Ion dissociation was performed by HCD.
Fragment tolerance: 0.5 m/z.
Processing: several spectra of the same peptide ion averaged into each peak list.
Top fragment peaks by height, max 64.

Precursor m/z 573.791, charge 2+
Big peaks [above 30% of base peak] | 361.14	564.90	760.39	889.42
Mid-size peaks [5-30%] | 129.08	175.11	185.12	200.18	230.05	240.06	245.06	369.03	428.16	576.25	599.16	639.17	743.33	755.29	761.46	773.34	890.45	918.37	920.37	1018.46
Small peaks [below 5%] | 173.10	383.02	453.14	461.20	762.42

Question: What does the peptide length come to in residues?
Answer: It has 10 residues.

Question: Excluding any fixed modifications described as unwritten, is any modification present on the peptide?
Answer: No, none.

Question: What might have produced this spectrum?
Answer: QEEGQTLVSR
Certainty: very high, 99%

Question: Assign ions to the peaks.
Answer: 175.11 (y1), 230.05 (a2), 240.06 (b2-H2O), 245.06 (y2-NH3), 361.14 (y3), 369.03 (b3-H2O), 564.90 (precursor-H2O²⁺), 743.33 (y7-NH3), 760.39 (y7), 761.46 (y7+i), 889.42 (y8), 890.45 (y8+i), 1018.46 (y9)

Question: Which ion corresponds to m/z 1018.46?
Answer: The signal at m/z 1018.46 corresponds to y9, namely the last 9 residues (EEGQTLVSR), charge 1+.

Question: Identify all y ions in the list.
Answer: y1, y3, y7, y8 and y9.